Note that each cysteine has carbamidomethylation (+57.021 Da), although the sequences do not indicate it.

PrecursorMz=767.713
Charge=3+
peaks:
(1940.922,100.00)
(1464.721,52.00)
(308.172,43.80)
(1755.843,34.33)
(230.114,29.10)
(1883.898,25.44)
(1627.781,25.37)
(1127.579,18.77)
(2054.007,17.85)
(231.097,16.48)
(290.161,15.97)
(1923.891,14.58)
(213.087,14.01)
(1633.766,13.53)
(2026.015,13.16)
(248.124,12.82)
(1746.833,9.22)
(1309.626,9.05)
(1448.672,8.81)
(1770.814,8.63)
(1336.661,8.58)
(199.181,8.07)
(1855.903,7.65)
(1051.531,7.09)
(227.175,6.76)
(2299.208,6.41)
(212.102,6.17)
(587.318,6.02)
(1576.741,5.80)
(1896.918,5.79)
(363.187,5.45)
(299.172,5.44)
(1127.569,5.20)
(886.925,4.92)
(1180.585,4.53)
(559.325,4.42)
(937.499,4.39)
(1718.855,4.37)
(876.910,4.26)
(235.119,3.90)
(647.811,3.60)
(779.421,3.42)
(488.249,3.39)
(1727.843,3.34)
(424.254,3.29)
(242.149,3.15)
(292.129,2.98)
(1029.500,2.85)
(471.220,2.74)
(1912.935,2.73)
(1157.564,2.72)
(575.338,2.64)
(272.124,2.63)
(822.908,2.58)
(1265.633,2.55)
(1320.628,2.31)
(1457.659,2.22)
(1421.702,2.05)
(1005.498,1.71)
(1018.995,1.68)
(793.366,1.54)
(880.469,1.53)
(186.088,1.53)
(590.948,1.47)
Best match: AVHPEEELRGFAQYQQGIQT
Confidence in the match: 0.99
Modified residues: none | Formula: C101H153N29O33 | Monoisotopic mass: 2300.1186 Da | Intensity explained: 68% | Cleavages seen: 10 of 19 | Protein: Vitellogenin (NEMVEDRAFT_v1g205229, A7S177) | Position in protein: 362-381 | Specificity: one end was not made by the enzyme
Explained peaks:
* 248.124 = y2 +QT
* 1896.918 = y16
* 308.172 = b3 +AVH
* 1265.633 = b11
* 1336.661 = b12 +A
* 1464.721 = b13 +Q
* 1627.781 = b14 +Y
* 1755.843 = b15 +Q
* 1883.898 = b16 +Q
* 1940.922 = b17 +G
* 2054.007 = b18 +I
* 230.114 = y2-H2O
* 231.097 = y2-NH3
* 290.161 = b3-H2O
* 1923.891 = b17-NH3
* 1018.995 = b18-NH3 2+
* 1727.843 = a15
* 1855.903 = a16
* 1912.935 = a17
* 2026.015 = a18
* 186.088 = int QG
* 235.119 = int HP
* 242.149 = int IQ
* 292.129 = int QY
* 299.172 = int QGI

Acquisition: Sample from Nematostella vectensis. Cleavage enzyme: trypsin. The instrument used was Q Exactive. Processing: isotope clusters collapsed and converted to charge 1; other peaks left as measured.